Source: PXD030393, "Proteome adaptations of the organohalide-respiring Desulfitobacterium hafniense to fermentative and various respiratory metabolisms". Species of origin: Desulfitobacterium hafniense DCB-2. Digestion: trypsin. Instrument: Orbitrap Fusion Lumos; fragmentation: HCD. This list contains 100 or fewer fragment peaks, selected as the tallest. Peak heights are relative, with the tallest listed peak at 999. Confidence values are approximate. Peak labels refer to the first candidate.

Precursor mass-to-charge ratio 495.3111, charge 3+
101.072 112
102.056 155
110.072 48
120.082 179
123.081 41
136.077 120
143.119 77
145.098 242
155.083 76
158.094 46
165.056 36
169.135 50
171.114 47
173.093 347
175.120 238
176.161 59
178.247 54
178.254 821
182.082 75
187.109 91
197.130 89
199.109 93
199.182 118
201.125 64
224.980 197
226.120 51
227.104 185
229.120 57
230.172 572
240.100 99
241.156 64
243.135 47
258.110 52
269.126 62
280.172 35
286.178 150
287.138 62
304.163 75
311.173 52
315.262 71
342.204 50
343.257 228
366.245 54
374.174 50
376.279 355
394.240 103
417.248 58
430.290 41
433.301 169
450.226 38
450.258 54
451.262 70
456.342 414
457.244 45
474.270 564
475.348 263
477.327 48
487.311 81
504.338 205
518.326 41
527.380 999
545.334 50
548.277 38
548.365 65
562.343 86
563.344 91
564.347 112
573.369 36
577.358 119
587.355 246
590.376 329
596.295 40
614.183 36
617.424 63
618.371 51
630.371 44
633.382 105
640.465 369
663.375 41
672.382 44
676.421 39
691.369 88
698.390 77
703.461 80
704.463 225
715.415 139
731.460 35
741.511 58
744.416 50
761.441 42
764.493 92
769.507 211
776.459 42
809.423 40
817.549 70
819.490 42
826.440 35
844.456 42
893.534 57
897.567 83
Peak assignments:
* 527.380 = b3+
* 230.172 = whole tag
* 474.270 = y4+
* 456.342 = b2+
* 640.465 = b4+
* 587.355 = y5+
* 175.120 = y1+
* 343.257 = b1+
* 769.507 = b5+
* 102.056 = immonium E
* 715.415 = y6+
* 101.072 = immonium Q
* 897.567 = b6+
* 698.390 = y6-NH3+
* 304.163 = y2+
* 315.262 = a1+
* 287.138 = y2-NH3+
* 741.511 = a5+
* 417.248 = y3+
* 158.094 = y1-NH3+
* 457.244 = y4-NH3+
* 844.456 = y7+
* 826.440 = y7-H2O+
Interpretation: [+229.1629]-ILALEQLGLER
Est. probability: 99%
PTMs: a TMT 6/10/11-plex tag on the N-terminus; Chemical formula: C64[13C]4H119N16[15N]O19; Share of listed intensity explained: 39%; From protein: Rqc2 homolog RqcH (rqcH, B8FSE3); Position in protein: 88-98; Taxon: Desulfitobacterium hafniense; Measured neutral mass: 1482.911 Da; Order taken from the database: none